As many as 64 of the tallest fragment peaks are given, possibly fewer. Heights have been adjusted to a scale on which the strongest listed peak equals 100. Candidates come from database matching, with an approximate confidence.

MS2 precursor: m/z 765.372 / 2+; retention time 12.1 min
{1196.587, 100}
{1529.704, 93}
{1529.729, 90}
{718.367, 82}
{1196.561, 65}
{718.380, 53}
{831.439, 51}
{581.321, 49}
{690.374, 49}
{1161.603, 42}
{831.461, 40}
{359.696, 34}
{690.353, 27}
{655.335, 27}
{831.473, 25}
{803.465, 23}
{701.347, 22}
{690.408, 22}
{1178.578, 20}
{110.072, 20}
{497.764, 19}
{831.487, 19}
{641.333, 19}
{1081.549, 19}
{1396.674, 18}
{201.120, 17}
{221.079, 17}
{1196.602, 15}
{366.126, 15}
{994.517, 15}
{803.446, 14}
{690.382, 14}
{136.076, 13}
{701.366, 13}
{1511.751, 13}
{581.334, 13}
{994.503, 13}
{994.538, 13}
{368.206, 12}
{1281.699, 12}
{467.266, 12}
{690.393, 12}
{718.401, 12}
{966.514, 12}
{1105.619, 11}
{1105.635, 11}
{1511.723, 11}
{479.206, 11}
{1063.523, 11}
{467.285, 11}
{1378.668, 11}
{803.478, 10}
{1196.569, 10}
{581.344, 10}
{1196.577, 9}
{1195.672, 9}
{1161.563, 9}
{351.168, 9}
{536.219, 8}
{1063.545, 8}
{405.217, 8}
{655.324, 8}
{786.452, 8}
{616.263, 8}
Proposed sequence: NPRVNHLYSDLSD
Match probability: 99%
Mods: none
Monoisotopic mass: 1528.7270 Da
Backbone bonds with an ion: 10 of 12
Protein match: Plastin-2 (LCP1, P13796)
Precursor neutral mass: 1528.729 Da
Annotated peaks: [(221.079, "y2"), (536.219, "y5"), (368.206, "b3"), (467.266, "b4"), (581.321, "b5"), (718.380, "b6"), (359.696, "b6++"), (831.461, "b7"), (994.517, "b8"), (497.764, "b8++"), (1081.549, "b9"), (1196.577, "b10"), (655.335, "b11++"), (1396.674, "b12"), (701.347, "b6-NH3"), (1063.545, "b9-H2O"), (1178.578, "b10-H2O"), (1378.668, "b12-H2O"), (690.382, "a6"), (803.465, "a7"), (1529.729, "parent"), (366.126, "int. YSD"), (110.072, "immonium H"), (136.076, "immonium Y")]

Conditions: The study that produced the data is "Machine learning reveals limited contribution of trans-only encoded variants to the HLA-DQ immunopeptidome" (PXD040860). The sample originates from Homo sapiens. Recorded for this sample: run type: fraction series; strain: IHW09084; material: HLA-homozygous B lymphoblastoid cells; medium: RPMI with 15% fetal bovine serum and sodium pyruvate; extract: HLA-DQ-bound peptides (SPVL3 antibody affinity eluate); fraction: RP-HPLC fraction 19. The experiment did not involve protease digestion of the sample. Tandem mass spectra were obtained on TripleTOF 5600.